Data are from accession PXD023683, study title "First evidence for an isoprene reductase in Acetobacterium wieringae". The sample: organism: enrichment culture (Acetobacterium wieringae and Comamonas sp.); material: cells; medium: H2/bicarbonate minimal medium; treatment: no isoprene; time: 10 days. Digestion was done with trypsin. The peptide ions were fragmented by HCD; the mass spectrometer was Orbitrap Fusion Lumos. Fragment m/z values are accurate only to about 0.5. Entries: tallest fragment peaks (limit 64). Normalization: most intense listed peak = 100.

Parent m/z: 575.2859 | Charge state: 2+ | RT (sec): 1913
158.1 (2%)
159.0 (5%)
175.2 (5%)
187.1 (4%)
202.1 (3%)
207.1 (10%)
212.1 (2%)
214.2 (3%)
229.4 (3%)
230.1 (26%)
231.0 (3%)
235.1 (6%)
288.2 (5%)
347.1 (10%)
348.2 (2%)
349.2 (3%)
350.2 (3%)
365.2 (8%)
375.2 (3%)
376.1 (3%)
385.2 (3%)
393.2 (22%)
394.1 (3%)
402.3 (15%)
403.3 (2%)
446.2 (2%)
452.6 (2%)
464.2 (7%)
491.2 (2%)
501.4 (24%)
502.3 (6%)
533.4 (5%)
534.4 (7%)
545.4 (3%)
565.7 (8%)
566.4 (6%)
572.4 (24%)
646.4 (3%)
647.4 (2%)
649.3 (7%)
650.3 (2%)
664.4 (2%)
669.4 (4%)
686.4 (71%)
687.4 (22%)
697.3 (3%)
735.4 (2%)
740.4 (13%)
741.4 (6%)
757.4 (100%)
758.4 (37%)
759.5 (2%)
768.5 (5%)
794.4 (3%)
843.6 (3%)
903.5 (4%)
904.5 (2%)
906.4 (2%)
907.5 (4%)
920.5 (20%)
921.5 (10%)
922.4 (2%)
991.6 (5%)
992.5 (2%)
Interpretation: (+43.01)-DAYANAVNIR
Probability: 85%
Also possible: something else - 15%
Modified residues: carbamylation on the N-terminus | Calculated mass: 1148.5574 Da | Error: -0.2 ppm | Intensity explained: 81% | Measured neutral mass: 1148.557 Da | Residues whose order the peaks leave open: none
Labelled peaks:
y1-NH3 158.1
b1 159.0
y1 175.2
a2 202.1
b2-H2O 212.1
b2 230.1
y2 288.2
a3 365.2
b3-H2O 375.2
y3-NH3 385.2
b3 393.2
b3 M+1 394.1
y3 402.3
y3 M+1 403.3
b4-H2O 446.2
b4 464.2
y4 501.4
y4 M+1 502.3
prec-H2O²⁺ 566.4
y5 572.4
b6 649.3
b6 M+1 650.3
y6-NH3 669.4
y6 686.4
y6 M+1 687.4
y7-NH3 740.4
y7-NH3 M+1 741.4
y7 757.4
y7 M+1 758.4
y8-NH3 903.5
y8-NH3 M+1 904.5
y8 920.5
y8 M+1 921.5
y9 991.6
y9 M+1 992.5